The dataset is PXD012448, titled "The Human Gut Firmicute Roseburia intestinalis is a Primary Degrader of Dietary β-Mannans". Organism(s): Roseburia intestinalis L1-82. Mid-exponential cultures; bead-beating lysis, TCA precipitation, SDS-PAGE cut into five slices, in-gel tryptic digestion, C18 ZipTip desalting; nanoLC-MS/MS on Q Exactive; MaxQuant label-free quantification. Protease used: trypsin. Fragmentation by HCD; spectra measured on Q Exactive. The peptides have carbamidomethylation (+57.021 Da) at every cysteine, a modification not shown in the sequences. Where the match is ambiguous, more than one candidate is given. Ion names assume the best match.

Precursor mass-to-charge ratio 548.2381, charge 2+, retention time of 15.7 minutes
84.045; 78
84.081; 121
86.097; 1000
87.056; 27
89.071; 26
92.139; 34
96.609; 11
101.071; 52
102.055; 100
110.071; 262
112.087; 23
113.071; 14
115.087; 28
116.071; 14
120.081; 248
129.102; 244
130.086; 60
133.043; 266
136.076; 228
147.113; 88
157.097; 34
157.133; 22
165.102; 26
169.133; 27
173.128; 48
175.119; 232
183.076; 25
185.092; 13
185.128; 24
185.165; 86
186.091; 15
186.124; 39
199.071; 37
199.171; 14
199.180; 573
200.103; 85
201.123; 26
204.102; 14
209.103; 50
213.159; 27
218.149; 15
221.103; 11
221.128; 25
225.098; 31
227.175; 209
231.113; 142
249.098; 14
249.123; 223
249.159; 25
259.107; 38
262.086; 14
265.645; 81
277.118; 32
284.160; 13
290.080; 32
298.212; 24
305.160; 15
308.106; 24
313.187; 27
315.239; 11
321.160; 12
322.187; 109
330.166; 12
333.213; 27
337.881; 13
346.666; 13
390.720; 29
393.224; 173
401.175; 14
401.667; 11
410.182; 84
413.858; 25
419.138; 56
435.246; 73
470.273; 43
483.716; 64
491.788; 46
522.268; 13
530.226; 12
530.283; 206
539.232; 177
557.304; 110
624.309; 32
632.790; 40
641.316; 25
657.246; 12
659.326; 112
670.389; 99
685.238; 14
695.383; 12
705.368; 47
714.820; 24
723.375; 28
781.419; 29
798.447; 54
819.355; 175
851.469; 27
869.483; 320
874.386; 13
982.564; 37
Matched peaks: 84.045 -> immonium E-H2O, 102.055 -> a1, 110.071 -> immonium H, 112.087 -> immonium R-NH3, 120.081 -> immonium F, 133.043 -> immonium C(cam), 175.119 -> y1, 249.123 -> a2, 259.107 -> b2-H2O, 265.645 -> y4(2+), 277.118 -> b2, 305.160 -> y2-NH3, 321.160 -> y5-H2O(2+), 322.187 -> y2, 330.166 -> y5(2+), 393.224 -> y3, 401.175 -> y6-H2O(2+), 401.667 -> y6-NH3(2+), 410.182 -> y6(2+), 419.138 -> b3-H2O, 483.716 -> y7(2+), 530.283 -> y4, 539.232 -> precursor-H2O(2+), 641.316 -> y5-H2O, 659.326 -> y5, 685.238 -> b5-H2O, 819.355 -> y6
Match: EFCEHAFR
ID confidence: near certain, 99%
Competing matches: none in contention
Molecular formula: C48H66N14O14S; Cleavages seen: 7 of 7; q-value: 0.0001; Protein's organism: Roseburia intestinalis; Order not shown by the fragments: none
Probable co-eluting peptide: IIAQISHSVK/2 at m/z 548.33, with 147.113 -> y1, 227.175 -> b2, 298.212 -> b3, 333.213 -> y3, 470.273 -> y4, 557.304 -> y5, 670.389 -> y6, 798.447 -> y7, 869.483 -> y8, 982.564 -> y9